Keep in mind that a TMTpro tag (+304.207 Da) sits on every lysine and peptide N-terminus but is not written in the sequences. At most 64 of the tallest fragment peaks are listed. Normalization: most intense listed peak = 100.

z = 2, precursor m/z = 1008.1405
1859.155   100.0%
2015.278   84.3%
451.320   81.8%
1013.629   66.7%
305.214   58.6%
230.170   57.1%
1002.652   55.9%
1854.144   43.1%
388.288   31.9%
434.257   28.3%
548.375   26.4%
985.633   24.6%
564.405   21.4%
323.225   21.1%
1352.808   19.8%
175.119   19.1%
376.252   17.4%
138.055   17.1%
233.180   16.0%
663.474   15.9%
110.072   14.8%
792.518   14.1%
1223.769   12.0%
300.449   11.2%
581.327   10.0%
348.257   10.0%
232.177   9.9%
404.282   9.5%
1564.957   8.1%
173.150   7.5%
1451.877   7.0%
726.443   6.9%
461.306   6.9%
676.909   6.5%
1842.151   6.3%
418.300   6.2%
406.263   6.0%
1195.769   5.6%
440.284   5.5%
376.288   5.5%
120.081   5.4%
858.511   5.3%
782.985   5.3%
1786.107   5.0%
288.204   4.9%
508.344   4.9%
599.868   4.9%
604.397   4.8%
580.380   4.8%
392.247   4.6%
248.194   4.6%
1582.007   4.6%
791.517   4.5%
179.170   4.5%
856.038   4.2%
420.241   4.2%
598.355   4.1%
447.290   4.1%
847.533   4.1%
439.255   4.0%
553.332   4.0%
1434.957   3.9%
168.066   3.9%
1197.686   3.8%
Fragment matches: 120.081 is Imm-F, 305.214 is whole tag, 406.263 is a1, 434.257 is b1, 439.255 is internal PIEV, 451.320 is y1, 553.332 is a2, 564.405 is y2, 581.327 is b2, 663.474 is y3, 676.909 is b6^2+, 726.443 is b7^2+, 782.985 is b8^2+, 791.517 is y8^2+, 792.518 is y4, 985.633 is a3, 1002.652 is y6, 1013.629 is b3, 1195.769 is a5, 1223.769 is b5, 1352.808 is b6, 1434.957 is y7, 1451.877 is b7, 1564.957 is b8, 2015.278 is precursor
Candidates, best first:
  EFKPIEVLK (almost certain)
Calculated monoisotopic mass: 2014.2648 Da; Precursor error: +0.8 ppm; Bonds covered: 7 of 8; From protein: Titin (TTN, Q8WZ42); Protein's organism: Homo sapiens; Precursor neutral mass: 2014.266 Da

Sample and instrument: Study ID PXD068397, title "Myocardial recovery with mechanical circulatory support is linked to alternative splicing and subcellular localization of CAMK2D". The sample comes from Homo sapiens. The proteins were cleaved with trypsin. Instrument = Q Exactive HF-X. Multiply charged fragments may be listed at their singly charged m/z, since the data were charge-deconvoluted.